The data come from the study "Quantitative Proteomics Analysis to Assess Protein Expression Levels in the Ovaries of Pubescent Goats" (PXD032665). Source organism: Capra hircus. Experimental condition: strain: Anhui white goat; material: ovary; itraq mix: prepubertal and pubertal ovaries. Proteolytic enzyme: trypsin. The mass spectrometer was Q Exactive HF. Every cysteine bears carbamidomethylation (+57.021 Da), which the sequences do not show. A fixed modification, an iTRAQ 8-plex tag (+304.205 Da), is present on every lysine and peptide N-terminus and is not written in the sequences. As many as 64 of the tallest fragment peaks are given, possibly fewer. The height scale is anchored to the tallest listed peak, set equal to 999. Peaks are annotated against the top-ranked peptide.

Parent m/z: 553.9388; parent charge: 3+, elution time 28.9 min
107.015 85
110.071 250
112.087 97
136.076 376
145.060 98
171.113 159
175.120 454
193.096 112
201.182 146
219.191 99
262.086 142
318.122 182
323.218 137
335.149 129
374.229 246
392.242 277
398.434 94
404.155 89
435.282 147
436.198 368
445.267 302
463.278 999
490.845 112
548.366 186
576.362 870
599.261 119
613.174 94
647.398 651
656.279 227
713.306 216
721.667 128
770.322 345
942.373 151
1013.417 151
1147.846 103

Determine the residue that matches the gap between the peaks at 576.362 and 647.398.
The gap amounts to 71.036; the matching residue is alanine (A) at residue mass 71.037.

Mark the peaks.
175.120: y(1) +R, 335.149: y(2) +C, 436.198: y(3) +T, 599.261: y(4) +Y, 656.279: y(5) +G, 713.306: y(6) +G, 770.322: y(7) +G, 942.373: y(9) +GD, 1013.417: y(10) +A, 392.242: b(1) +S, 463.278: b(2) +A, 576.362: b(3) +L, 647.398: b(4) +A, 318.122: y(2)-NH3, 445.267: b(2)-H2O, 435.282: a(2), 548.366: a(3), 262.086: internal TC, 112.087: immonium R-NH3, 136.076: immonium Y

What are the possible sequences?
SALAAGDGGGYTCR
Match probability: 0.99

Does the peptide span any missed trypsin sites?
Zero missed sites.

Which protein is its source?
Ig-like domain-containing protein (A0A8C2PIP6), residues 330 to 343 (not unique: other genes encoding it, 7).

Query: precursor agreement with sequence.
-2.6 ppm, based on a calculated m/z of 553.9403.

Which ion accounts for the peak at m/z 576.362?
At m/z 576.362 the ion is b(3), which denotes the first 3 residues (SAL), charge 1+.